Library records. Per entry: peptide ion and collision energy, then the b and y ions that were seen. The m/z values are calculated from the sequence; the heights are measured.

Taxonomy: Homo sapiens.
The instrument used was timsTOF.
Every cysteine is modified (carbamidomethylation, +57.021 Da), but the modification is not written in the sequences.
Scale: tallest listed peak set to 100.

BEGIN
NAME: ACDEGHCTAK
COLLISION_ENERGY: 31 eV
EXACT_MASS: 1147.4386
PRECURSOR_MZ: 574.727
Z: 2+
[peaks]
616.287 → 65 y(5)
670.225 → 50 b(6)
673.309 → 37 y(6)
802.351 → 100 y(7)
830.256 → 65 b(7)
917.378 → 60 y(8)
931.303 → 79 b(8)
1002.340 → 33 b(9)
END

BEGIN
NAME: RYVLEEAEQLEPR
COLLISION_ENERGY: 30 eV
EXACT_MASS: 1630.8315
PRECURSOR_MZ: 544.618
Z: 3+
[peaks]
272.172 → 99 y(2)
419.240 → 85 b(3)
514.298 → 70 y(4)
532.324 → 23 b(4)
642.357 → 50 y(5)
661.367 → 100 b(5)
771.400 → 67 y(6)
790.409 → 57 b(6)
990.489 → 34 b(8)
END

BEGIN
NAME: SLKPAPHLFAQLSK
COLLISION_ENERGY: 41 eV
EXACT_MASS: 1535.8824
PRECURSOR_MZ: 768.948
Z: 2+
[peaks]
347.229 → 73 y(3)
546.325 → 100 y(5)
693.393 → 97 y(6)
731.420 → 99 b(7)
806.477 → 62 y(7)
1040.589 → 65 y(9)
1190.668 → 72 b(11)
1208.679 → 63 y(11)
END

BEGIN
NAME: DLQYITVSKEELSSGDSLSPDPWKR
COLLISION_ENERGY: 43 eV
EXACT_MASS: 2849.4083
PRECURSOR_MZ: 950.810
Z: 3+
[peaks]
357.177 → 40 b(3)
520.240 → 53 b(4)
586.346 → 45 y(4)
589.309 → 63 b(10)^2
633.324 → 41 b(5)
734.372 → 44 b(6)
798.426 → 46 y(6)
885.458 → 46 y(7)
926.944 → 73 b(17)^2
1009.495 → 100 y(18)^2
1109.553 → 88 y(20)^2
END